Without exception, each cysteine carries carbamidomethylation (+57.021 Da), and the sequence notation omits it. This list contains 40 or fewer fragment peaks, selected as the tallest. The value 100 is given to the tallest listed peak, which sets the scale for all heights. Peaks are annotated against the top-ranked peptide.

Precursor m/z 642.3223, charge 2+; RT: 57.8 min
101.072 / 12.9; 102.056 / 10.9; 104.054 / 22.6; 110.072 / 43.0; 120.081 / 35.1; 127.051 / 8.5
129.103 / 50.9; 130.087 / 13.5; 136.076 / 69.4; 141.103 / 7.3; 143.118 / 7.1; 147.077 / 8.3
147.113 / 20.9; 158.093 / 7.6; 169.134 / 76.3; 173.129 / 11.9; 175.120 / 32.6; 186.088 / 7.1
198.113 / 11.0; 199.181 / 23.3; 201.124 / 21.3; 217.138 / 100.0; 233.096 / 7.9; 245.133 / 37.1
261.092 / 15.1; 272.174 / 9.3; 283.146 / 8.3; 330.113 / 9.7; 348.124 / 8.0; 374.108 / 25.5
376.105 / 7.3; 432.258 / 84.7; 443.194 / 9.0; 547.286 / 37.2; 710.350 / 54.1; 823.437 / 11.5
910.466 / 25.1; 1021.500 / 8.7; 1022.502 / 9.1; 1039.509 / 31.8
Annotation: {"y1 +R": 175.120, "y4 +GIS": 432.258, "y5 +N(+0.98)": 547.286, "y6 +Y": 710.350, "y7 +I": 823.437, "y8 +S": 910.466, "y9 +E": 1039.509, "b2 +IM": 245.133, "y1-NH3": 158.093, "y9-H2O": 1021.500, "b4-H2O": 443.194, "a2": 217.138, "internal-SI-CO": 173.129, "internal-SI": 201.124, "internal-ME-CO": 233.096, "internal-ME": 261.092, "internal-MES-H2O": 330.113, "internal-MES": 348.124, "Imm-E": 102.056, "Imm-M": 104.054, "Imm-Y": 136.076, "y9-H2O isotope": 1022.502}
Match: IMESIYN(+0.98)GISR
Confidence: 0.99
Modified residues: deamidation on N7; Formula: C55H90N14O19S; Precursor error: +5.7 ppm; Matched intensity: 62%; Bond coverage: 7 of 10; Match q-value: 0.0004; Source protein: UDP-glucose 6-dehydrogenase (tuaD, Q1Q302); Species: Kuenenia stuttgartiensis; Measured neutral mass: 1282.630 Da

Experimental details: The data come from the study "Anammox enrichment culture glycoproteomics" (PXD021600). The study's record names Candidatus Kuenenia stuttgartensis and Candidatus Brocadia sapporoensis. The sample: material: enrichment culture biomass. Enzyme: trypsin. Precursors were fragmented using HCD; instrument: Q Exactive.